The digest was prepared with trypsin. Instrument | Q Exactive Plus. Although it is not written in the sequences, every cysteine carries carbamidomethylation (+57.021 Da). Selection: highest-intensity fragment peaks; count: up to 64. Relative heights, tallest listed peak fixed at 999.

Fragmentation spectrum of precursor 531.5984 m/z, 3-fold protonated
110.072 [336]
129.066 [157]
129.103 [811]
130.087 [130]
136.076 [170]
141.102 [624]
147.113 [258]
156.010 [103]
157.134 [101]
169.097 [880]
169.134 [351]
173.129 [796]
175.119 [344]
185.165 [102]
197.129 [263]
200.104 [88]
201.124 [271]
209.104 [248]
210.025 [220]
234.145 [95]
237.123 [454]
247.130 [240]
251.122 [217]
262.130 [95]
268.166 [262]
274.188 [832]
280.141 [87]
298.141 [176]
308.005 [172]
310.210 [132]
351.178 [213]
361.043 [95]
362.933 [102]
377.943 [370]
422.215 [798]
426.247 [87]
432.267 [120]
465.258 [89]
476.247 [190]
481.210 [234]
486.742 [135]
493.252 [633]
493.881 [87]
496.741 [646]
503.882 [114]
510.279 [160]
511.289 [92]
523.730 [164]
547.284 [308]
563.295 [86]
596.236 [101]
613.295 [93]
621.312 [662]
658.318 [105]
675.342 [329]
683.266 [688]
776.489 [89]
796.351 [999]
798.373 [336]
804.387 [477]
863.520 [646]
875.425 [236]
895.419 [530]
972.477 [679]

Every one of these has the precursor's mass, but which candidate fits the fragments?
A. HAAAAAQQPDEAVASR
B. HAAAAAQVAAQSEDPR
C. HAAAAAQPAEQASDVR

C fits best. Tally of matched b and y ions: 10 for A, 10 for B and 16 for C.

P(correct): 0.99
Fragment ions:
imm H 110.07
y1 175.12
b2 209.10
b6(2+) 247.13
b3-H2O 262.13
y2 274.19
b3 280.14
int. PAE 298.14
b4 351.18
b5 422.22
a6 465.26
y4 476.25
y9(2+) 486.74
b6 493.25
y5 547.28
y12-NH3(2+) 613.30
b7 621.31
y6-NH3 658.32
y6 675.34
y7 804.39
y8 875.43
y9 972.48